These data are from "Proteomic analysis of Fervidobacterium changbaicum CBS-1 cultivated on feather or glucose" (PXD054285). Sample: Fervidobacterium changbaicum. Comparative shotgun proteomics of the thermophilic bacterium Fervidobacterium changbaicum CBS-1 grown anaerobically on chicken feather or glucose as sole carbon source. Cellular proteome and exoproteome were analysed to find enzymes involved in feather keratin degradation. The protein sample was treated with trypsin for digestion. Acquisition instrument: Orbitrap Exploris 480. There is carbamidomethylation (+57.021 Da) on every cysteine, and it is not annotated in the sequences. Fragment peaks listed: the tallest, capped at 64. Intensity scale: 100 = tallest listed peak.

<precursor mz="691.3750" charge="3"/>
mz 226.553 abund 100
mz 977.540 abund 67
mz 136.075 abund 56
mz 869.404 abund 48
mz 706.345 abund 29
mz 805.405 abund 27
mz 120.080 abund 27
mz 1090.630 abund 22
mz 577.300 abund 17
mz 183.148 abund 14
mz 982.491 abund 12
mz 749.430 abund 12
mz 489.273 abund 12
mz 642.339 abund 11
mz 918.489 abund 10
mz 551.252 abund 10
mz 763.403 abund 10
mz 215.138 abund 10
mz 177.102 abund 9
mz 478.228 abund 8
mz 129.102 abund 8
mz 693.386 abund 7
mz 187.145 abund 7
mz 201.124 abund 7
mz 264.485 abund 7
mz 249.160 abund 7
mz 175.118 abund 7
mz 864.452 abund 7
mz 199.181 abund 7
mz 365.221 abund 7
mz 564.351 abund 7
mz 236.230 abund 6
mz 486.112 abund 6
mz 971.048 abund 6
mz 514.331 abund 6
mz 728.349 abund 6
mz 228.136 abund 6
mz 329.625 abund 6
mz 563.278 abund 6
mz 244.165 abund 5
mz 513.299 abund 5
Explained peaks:
* 244.165 = y2 +PK
* 478.228 = y4 +M[Oxidation]S
* 577.300 = y5 +V
* 706.345 = y6 +E
* 869.404 = y7 +Y
* 982.491 = y8 +L
* 215.138 = b2 +IT
* 564.351 = b5 +LVH
* 749.430 = b7 +NA
* 977.540 = b9 +LD
* 489.273 = b9(2+)
* 1090.630 = b10 +I
* 129.102 = y1-18
* 513.299 = y5-64
* 805.405 = y7-64
* 918.489 = y8-64
* 187.145 = a2
* 136.075 = imm. Y
Candidate sequences:
1. ITLVHNALDILYEVM[Oxidation]SPK (confidence 0.99)
Calculated mass: 2071.1024 Da | Bonds covered: 10 of 17 | Protein: MarR family transcriptional regulator (CBS1_02130, A0ABX5QQG9) | Protein's organism: Fervidobacterium changbaicum | Neutral mass: 2071.103 Da